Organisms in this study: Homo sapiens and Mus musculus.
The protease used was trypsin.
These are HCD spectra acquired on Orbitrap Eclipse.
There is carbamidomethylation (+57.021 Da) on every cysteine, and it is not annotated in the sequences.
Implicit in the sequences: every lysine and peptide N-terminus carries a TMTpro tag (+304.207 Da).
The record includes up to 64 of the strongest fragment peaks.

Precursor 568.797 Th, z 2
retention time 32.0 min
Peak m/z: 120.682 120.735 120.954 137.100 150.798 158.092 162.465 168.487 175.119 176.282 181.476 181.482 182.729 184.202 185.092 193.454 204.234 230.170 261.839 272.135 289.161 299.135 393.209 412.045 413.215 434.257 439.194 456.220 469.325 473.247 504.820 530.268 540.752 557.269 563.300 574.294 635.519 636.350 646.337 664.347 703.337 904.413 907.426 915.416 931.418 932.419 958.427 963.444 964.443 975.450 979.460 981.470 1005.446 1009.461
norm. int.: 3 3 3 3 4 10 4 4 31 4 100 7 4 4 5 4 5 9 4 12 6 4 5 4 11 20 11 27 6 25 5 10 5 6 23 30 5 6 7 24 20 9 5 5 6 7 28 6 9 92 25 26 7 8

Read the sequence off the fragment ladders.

For precursor m/z 568.797 and charge 2+: neutral mass 1135.579 Da.

y series read C-terminus first; origin at water plus a proton (19.018):
y1 175.119: +156.101 = R
y2 289.161: +114.042 = N
y4 473.247: +184.086 = a gap (could be P + S, in either order)
y5 574.294: +101.047 = T
y6 703.337: +129.043 = E
From the last y ion to the intact peptide (MH+): 433.25 = E with the terminal +304.21

b ions, from the N-terminus, starting at a proton (1.007):
b1 434.257: +433.250 = E with the terminal +304.21
b2 563.300: +129.043 = E
b3 664.347: +101.047 = T

These singly charged ions give only part of the sequence: EET[184.086 Da]NR.

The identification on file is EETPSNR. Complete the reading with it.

The gap of 184.086 is PS, calculated 184.085.
Its calculated mass is 1135.579 Da, and the precursor gives 1135.579.

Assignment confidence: very likely
Fragment matches: 158.092 (y1-NH3+) | 175.119 (y1+) | 272.135 (y2-NH3+) | 289.161 (y2+) | 299.135 (int. PSN) | 434.257 (b1+) | 456.220 (y4-NH3+) | 473.247 (y4+) | 557.269 (y5-NH3+) | 563.300 (b2+) | 574.294 (y5+) | 636.350 (a3+) | 646.337 (b3-H2O+) | 664.347 (b3+) | 703.337 (y6+)